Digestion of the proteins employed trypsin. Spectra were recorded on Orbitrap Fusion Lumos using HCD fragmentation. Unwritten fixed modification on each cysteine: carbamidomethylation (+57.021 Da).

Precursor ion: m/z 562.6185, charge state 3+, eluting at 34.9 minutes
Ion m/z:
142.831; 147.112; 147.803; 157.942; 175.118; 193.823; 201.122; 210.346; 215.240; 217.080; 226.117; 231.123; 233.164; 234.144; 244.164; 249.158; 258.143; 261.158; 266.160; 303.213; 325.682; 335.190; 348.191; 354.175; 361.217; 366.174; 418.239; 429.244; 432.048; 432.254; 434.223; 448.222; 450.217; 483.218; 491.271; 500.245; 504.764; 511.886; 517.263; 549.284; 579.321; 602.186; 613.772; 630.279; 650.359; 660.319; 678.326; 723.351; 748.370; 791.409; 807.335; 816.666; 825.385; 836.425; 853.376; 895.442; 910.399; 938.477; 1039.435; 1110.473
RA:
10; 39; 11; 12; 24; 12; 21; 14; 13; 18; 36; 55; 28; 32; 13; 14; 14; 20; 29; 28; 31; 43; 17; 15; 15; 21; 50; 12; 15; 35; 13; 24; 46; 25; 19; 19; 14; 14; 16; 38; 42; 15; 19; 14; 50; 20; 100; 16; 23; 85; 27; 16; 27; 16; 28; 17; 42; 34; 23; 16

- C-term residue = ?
  Lysine, K.

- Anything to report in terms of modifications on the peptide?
  Yes, it carries deamidation on Q9.

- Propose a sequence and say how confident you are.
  {"KHPQQEFLQ[Deamidated]VDTSK": "near certain"}

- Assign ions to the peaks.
  147.112 is y1 | 234.144 is y2 | 335.190 is y3 | 450.217 is y4 | 549.284 is y5 | 678.326 is y6 | 791.409 is y7 | 938.477 is y8 | 266.160 is b2 | 491.271 is b4 | 748.370 is b6 | 895.442 is b7 | 448.222 is b7++ | 504.764 is b8++ | 660.319 is y6-H2O | 366.174 is b6-NH3++ | 354.175 is internal PQQ | 483.218 is internal PQQE

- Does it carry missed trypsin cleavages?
  The missed-cleavage count is 1, with no cut after K1.

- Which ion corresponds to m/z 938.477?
  The m/z 938.477 peak is y8, meaning the last 8 residues (FLQVDTSK), charge 1+.